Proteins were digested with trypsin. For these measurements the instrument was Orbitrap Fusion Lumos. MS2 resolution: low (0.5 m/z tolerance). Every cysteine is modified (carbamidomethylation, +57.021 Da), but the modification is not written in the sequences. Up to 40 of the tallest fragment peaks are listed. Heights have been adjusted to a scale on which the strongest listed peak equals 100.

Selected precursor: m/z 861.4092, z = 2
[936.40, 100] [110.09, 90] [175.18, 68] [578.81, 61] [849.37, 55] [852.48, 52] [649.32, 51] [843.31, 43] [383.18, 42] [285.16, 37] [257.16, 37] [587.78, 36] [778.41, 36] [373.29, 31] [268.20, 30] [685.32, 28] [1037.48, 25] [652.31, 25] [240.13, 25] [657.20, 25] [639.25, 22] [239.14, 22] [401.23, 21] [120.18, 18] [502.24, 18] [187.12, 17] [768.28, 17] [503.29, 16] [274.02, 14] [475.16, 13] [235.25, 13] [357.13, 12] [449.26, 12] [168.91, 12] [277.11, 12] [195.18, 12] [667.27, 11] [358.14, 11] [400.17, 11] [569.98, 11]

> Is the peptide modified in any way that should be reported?
No, none to report.

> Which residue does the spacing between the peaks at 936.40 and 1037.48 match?
The observed gap, 101.08, agrees with the residue mass of threonine (T), 101.05.

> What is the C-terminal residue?
Arginine (R).

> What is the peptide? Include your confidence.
{"EGVDFHTSAEFEVVR": "99%"}

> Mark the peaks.
ion	m/z
y1	175.18
y2	274.02
y3	373.29
y4	502.24
y5	649.32
y6	778.41
y7	849.37
y8	936.40
y9	1037.48
y10(2+)	587.78
b2	187.12
b4	401.23
b6	685.32
y2-17	257.16
y11-18(2+)	652.31
b2-18	168.91
b3-18	268.20
b4-18	383.18
b6-18	667.27
b7-18	768.28
a6	657.20
precursor-18(2+)	852.48
H immonium	110.09
F immonium	120.18

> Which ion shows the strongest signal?
The ion at m/z 936.40 is y8, corresponding to the last 8 residues (SAEFEVVR), charge 1+.

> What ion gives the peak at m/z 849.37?
That peak, m/z 849.37, is y7: the last 7 residues (AEFEVVR), charge 1+.